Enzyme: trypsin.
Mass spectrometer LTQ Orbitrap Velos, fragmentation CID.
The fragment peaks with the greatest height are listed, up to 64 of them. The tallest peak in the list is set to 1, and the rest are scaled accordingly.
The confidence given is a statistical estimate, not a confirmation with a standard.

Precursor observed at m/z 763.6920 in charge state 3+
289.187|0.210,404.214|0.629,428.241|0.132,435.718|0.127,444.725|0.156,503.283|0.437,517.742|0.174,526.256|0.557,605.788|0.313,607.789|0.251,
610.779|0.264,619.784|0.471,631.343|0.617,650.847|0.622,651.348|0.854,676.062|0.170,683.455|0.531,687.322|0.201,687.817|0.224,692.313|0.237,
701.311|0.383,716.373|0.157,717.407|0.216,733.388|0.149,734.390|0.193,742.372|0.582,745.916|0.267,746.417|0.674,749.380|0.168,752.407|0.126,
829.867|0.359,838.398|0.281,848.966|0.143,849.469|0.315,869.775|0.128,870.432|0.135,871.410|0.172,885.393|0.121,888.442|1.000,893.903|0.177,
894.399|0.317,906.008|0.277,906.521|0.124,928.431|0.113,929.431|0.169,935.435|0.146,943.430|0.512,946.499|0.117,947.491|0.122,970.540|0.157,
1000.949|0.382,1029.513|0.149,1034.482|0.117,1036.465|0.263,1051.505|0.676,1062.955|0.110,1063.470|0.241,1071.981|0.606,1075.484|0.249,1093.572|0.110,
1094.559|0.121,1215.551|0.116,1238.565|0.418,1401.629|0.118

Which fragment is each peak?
{"y3": 289.187, "y4": 404.214, "y8-H2O^2+": 435.718, "y8^2+": 444.725, "y5": 503.283, "y9-NH3^2+": 517.742, "y9^2+": 526.256, "y10^2+": 607.789, "b10-H2O^2+": 610.779, "b10^2+": 619.784, "y6": 631.343, "b11-H2O^2+": 692.313, "b11^2+": 701.311, "y7-H2O": 742.372, "b13^2+": 829.867, "y8-H2O": 870.432, "y8-NH3": 871.410, "y8": 888.442, "b14^2+": 893.903, "b14^2+ 13C": 894.399, "b8": 928.431, "b15^2+": 943.430, "b16^2+": 1000.949, "y9-NH3": 1034.482, "b17^2+": 1036.465, "y9": 1051.505, "b18-NH3^2+": 1063.470, "b18^2+": 1071.981, "b10": 1238.565, "b11": 1401.629}

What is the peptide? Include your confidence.
LWHFAGTDFYYQEQVDAAK
Chance of being right: 0.99

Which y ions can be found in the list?
y3, y4, y5, y6, y8, y9 and y10.

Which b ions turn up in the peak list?
b8, b10, b11, b13, b14, b15, b16, b17 and b18.

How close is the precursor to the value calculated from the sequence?
The mass error is +0.1 ppm, as the calculated m/z is 763.6919.

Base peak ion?
Peak at m/z 888.442, assigned y8: the last 8 residues (QEQVDAAK), charge 1+.